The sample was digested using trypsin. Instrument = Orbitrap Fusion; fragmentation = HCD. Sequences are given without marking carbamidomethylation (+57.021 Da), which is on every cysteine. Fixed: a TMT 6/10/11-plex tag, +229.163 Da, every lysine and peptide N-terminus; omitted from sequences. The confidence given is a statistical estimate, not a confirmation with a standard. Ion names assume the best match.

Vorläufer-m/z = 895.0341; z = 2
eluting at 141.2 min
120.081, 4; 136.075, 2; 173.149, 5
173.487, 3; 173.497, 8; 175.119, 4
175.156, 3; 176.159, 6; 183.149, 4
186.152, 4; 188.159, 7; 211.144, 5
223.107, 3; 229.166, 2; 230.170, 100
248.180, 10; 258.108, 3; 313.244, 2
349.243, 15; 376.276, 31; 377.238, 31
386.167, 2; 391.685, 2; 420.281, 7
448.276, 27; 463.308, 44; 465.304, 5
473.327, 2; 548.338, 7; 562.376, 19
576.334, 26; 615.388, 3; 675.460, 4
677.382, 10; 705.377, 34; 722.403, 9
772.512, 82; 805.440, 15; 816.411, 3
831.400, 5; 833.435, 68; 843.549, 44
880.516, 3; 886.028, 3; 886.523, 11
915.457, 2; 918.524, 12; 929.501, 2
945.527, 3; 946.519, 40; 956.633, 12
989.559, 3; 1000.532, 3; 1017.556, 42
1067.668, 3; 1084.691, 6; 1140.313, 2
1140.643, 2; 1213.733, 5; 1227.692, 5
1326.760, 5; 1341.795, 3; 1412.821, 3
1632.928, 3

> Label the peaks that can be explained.
376.276 y1 | 463.308 y2 | 562.376 y3 | 675.460 y4 | 772.512 y5 | 843.549 y6 | 956.633 y7 | 1084.691 y8 | 1213.733 y9 | 1341.795 y10 | 1412.821 y11 | 377.238 b1 | 448.276 b2 | 576.334 b3 | 705.377 b4 | 833.435 b5 | 946.519 b6 | 1017.556 b7 | 1227.692 b9 | 1326.760 b10 | 1067.668 y8-NH3 | 816.411 b5-NH3 | 929.501 b6-NH3 | 1000.532 b7-NH3 | 349.243 a1 | 420.281 a2 | 548.338 a3 | 677.382 a4 | 805.440 a5 | 918.524 a6 | 989.559 a7 | 886.028 parent-H2O(2+) | 886.523 parent-NH3(2+) | 183.149 internal PL-CO | 211.144 internal PL | 258.108 internal QE | 386.167 internal QEQ | 120.081 imm(F) | 230.170 tag ion

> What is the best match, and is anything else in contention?
- FAQEQIAPLVSK, 99%

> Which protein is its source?
Short/branched chain specific acyl-CoA dehydrogenase, mitochondrial (ACADSB, A0A4X1SF08), residues 111 to 122; it is shared, with other genes numbering 7.

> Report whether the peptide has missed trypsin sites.
No missed cleavages.

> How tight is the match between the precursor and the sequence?
The calculated m/z comes out at 895.0348, for an error of -0.8 ppm.

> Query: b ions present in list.
b1, b2, b3, b4, b5, b6, b7, b9 and b10.